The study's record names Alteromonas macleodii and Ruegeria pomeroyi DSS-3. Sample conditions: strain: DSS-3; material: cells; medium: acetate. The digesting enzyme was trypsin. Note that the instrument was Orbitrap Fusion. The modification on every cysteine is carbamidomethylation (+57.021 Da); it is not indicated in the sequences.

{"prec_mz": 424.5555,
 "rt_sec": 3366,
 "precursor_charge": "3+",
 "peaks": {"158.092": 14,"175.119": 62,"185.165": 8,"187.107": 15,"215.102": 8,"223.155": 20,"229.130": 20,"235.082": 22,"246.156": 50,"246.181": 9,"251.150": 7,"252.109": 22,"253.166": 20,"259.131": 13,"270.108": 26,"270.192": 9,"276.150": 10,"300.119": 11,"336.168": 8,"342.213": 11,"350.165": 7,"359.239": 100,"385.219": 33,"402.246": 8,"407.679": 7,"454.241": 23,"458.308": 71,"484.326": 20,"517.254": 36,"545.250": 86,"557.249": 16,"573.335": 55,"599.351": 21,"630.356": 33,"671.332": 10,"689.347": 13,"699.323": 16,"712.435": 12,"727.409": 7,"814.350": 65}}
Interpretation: LRDCPGDVLAR
Confidence: 99%
Matched intensity: 76%
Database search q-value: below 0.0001
Protein's organism: Ruegeria pomeroyi
Stretches of unproven order: L1-R2
Assigned peaks: 158.092 -> y1-NH3, 175.119 -> y1, 187.107 -> int(DV-CO), 215.102 -> int(DV), 229.130 -> y2-NH3, 246.156 -> y2, 253.166 -> b2-NH3, 270.108 -> int(PGD), 270.192 -> b2, 342.213 -> y3-NH3, 350.165 -> b6 2+, 359.239 -> y3, 385.219 -> b3, 407.679 -> b7 2+, 458.308 -> y4, 517.254 -> a4, 545.250 -> b4, 573.335 -> y5, 630.356 -> y6, 671.332 -> a6, 699.323 -> b6, 727.409 -> y7, 814.350 -> b7